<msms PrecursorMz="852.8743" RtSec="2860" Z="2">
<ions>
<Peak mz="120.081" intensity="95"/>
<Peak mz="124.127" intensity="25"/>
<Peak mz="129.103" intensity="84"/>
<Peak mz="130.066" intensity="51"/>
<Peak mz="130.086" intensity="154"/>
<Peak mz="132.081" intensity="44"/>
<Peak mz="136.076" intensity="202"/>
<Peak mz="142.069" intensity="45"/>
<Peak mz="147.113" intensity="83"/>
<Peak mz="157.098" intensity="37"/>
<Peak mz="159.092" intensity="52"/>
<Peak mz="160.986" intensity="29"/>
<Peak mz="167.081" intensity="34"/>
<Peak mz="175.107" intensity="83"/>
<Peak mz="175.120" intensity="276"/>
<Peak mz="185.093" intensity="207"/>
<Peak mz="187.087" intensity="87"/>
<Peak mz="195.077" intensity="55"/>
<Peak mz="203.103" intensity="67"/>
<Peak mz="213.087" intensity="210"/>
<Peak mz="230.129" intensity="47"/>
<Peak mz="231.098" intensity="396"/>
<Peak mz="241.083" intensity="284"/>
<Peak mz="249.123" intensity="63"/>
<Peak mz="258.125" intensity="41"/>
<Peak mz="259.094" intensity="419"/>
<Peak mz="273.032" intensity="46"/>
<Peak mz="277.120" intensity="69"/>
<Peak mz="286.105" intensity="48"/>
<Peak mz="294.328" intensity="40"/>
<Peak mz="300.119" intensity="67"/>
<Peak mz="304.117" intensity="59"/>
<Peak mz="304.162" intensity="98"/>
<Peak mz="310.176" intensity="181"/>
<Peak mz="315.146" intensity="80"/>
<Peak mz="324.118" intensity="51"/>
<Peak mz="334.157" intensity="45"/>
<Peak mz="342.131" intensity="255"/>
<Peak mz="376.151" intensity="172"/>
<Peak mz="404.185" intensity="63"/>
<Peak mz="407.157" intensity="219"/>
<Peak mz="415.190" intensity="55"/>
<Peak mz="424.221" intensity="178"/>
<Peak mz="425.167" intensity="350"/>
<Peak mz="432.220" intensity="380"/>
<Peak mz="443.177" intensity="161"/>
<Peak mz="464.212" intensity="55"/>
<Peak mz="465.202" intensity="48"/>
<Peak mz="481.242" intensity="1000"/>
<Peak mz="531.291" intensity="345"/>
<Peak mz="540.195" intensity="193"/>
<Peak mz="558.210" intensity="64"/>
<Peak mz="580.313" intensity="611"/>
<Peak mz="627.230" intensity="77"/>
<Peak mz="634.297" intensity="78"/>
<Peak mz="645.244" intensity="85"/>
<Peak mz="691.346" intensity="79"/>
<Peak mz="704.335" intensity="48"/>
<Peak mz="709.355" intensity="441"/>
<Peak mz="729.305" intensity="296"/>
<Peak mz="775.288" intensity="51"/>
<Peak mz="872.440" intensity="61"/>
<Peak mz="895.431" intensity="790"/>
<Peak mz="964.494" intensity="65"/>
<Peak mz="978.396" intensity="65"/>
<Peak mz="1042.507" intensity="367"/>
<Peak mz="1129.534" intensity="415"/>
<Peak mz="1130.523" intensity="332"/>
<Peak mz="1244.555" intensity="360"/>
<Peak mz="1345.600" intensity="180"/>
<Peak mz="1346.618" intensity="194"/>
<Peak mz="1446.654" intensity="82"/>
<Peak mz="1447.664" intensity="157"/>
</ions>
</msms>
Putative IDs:
#1 EETTDSFWEVGNYK: 0.99
Modifications: none
Calculated monoisotopic mass: 1703.7315 Da
Error: +1.5 ppm
Share of listed intensity explained: 62%
Bonds covered: 12 of 13
Precursor neutral mass: 1703.734 Da
Residues whose order the peaks leave open: none
Peak assignments: {"y4": 481.242, "y7": 895.431, "y5": 580.313, "y6": 709.355, "b2": 259.094, "y9": 1129.534, "a2": 231.098, "y8": 1042.507, "y10": 1244.555, "b2-H2O": 241.083, "b3-H2O": 342.131, "internal TT-H2O": 185.093, "immonium Y": 136.076, "y2": 310.176, "y11": 1345.600, "y3": 424.221, "b4-H2O": 443.177, "y1-NH3": 130.086, "immonium F": 120.081, "b6-H2O": 645.244, "y1-H2O": 129.103, "internal TT-CO": 175.107, "y1": 147.113, "y12": 1446.654, "y6-H2O": 691.346, "internal TT": 203.103, "b8-H2O": 978.396, "b5-H2O": 558.210, "internal TDS": 304.117, "y4-NH3": 464.212, "immonium W": 159.092, "internal TDS-H2O": 286.105, "internal FW": 334.157, "internal VG": 157.098}

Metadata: Organism: Homo sapiens. The fragmentation method was HCD.